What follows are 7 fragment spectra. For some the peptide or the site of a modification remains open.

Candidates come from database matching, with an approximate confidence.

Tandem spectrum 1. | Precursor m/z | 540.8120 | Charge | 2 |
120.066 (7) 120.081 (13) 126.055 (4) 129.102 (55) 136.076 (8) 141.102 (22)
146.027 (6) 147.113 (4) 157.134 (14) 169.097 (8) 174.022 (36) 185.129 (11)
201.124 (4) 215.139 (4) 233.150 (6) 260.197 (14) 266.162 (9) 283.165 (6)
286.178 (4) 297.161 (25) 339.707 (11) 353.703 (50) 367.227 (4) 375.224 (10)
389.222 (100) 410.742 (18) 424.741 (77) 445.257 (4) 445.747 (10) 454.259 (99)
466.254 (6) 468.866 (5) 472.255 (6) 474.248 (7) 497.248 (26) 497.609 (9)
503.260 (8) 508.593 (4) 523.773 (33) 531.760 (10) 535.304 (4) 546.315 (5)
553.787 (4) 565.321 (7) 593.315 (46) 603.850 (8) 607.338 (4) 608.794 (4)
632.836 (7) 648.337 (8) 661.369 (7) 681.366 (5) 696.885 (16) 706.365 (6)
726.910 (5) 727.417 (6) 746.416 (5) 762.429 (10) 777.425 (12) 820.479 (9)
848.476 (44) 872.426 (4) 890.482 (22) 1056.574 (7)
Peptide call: DLRAHLAALT - 0.90
Theoretical neutral mass: 1079.6087 Da; Intensity explained: 39%; Backbone bonds with an ion: 5 of 9; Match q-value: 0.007
Explained peaks: 120.066 is y1; 201.124 is a2; 215.139 is y2-18; 233.150 is y2; 286.178 is y3-18; 297.161 is b5(2+); 353.703 is b6(2+); 375.224 is y4; 389.222 is b7(2+); 424.741 is b8(2+); 565.321 is a5; 593.315 is b5; 820.479 is a8; 848.476 is b8

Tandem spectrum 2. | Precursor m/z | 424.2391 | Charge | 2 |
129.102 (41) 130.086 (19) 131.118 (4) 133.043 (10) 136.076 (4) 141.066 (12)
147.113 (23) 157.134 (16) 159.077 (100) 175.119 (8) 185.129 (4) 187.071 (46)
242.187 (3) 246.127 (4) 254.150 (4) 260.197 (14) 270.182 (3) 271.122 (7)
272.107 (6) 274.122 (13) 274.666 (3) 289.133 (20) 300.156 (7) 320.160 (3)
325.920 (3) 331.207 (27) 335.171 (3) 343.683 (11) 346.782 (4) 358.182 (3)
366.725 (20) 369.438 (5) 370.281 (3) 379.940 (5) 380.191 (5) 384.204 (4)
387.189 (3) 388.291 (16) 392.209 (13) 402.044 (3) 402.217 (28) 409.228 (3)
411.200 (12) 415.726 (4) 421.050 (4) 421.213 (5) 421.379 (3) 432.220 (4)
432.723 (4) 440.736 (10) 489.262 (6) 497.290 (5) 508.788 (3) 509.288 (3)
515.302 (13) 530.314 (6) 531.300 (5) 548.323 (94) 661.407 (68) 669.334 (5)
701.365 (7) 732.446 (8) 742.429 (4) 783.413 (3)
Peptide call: DALC[Carbamidomethyl]KLK - 0.95
Theoretical neutral mass: 846.4633 Da; Intensity explained: 77%; Backbone bonds with an ion: 6 of 6; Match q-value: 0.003
Explained peaks: 129.102 is y1-18; 130.086 is y1-17; 133.043 is imm(C(cam)); 147.113 is y1; 157.134 is int AL-28; 159.077 is a2; 185.129 is int AL; 187.071 is b2; 242.187 is y2-18; 246.127 is int LC[Carbamidomethyl]-28; 260.197 is y2; 274.122 is int LC[Carbamidomethyl]; 274.666 is y4(2+); 289.133 is int C[Carbamidomethyl]K; 300.156 is b3; 331.207 is y5(2+); 366.725 is y6(2+); 370.281 is y3-18; 388.291 is y3; 402.217 is int LC[Carbamidomethyl]K; 415.726 is prec-17(2+); 515.302 is int LC[Carbamidomethyl]KL; 530.314 is y4-18; 531.300 is y4-17; 548.323 is y4; 661.407 is y5; 701.365 is b6; 732.446 is y6

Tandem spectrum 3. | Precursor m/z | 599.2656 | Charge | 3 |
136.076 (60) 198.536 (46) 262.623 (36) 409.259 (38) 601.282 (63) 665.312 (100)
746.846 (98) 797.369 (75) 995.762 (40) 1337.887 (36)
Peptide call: DSTYQGGFRARC[Carbamidomethyl]SQY - 0.90
Theoretical neutral mass: 1794.7744 Da; Intensity explained: 67%; Backbone bonds with an ion: 4 of 14; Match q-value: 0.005
Explained peaks: 136.076 is imm(Y); 601.282 is y10(2+); 665.312 is y11(2+); 746.846 is y12(2+); 797.369 is y13(2+)

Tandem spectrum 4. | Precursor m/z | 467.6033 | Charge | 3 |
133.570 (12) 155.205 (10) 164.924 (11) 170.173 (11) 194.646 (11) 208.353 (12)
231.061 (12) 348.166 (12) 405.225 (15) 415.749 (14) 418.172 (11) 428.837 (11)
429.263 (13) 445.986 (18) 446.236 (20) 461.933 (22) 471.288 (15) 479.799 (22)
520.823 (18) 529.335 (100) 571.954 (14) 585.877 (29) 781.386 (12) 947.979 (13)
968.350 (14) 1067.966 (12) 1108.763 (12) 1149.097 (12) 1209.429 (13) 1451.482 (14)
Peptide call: DDIVKNRVKRTG - 0.90
Theoretical neutral mass: 1399.7896 Da; Intensity explained: 47%; Backbone bonds with an ion: 5 of 11; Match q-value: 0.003
Explained peaks: 231.061 is b2; 415.749 is y7(2+); 429.263 is y11(3+); 461.933 is prec-17(3+); 471.288 is y8-17(2+); 479.799 is y8(2+); 520.823 is y9-17(2+); 529.335 is y9(2+); 585.877 is y10(2+)

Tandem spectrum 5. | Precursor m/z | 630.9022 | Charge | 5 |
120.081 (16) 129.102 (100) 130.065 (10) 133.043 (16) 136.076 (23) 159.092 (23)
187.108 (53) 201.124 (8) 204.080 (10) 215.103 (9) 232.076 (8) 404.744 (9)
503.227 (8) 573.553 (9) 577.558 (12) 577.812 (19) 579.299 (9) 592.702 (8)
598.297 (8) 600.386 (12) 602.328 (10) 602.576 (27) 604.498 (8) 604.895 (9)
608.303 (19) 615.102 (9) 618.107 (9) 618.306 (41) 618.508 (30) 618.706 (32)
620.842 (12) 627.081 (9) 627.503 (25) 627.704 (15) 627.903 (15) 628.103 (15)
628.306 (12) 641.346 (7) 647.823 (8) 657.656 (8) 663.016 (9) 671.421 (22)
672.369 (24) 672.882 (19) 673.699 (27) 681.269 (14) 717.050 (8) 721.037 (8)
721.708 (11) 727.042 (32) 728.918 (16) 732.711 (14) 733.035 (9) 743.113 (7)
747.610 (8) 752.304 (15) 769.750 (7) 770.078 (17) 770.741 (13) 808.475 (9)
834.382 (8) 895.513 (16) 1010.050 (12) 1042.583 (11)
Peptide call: no confident match

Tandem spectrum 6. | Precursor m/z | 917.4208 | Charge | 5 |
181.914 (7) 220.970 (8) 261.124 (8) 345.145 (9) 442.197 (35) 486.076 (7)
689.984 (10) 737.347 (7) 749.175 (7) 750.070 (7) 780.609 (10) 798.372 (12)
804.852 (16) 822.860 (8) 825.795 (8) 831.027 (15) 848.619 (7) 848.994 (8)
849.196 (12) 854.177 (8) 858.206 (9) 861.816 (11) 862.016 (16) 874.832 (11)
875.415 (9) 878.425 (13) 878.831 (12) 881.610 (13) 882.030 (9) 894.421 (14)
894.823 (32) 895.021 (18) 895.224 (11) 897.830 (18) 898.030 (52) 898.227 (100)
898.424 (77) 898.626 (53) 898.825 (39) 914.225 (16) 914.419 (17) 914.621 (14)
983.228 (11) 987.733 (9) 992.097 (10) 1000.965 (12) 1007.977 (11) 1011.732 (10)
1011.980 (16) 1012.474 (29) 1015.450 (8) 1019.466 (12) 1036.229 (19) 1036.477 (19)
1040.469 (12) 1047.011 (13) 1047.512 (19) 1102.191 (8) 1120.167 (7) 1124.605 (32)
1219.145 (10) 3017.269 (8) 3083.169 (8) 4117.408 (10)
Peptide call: unassigned

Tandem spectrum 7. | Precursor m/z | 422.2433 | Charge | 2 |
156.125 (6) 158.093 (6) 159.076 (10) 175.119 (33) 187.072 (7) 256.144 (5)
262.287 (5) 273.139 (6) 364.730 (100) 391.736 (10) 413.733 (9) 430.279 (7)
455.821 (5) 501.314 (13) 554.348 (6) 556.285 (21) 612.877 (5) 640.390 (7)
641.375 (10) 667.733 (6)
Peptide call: DARAAALR - 0.98
Theoretical neutral mass: 842.4722 Da; Intensity explained: 77%; Backbone bonds with an ion: 6 of 7; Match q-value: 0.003
Explained peaks: 158.093 is y1-17; 159.076 is a2; 175.119 is y1; 187.072 is b2; 364.730 is y7(2+); 413.733 is prec-17(2+); 430.279 is y4; 501.314 is y5; 556.285 is b6; 640.390 is y6-17

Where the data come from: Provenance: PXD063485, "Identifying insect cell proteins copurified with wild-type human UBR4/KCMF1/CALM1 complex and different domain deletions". The biological material was derived from Trichoplusia ni. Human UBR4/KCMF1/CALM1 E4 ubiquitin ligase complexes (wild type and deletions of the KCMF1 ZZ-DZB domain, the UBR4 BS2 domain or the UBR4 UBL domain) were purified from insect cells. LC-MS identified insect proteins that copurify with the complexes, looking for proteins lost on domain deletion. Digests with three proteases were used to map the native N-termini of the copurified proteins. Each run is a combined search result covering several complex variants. Experimental condition: strain: High Five cells; material: purified recombinant human UBR4/KCMF1/CALM1 complex with copurified insect proteins; extract: HisTrap affinity and size-exclusion purification. Proteins were digested with Asp-N. Fragmentation: HCD; instrument: Orbitrap Exploris 480.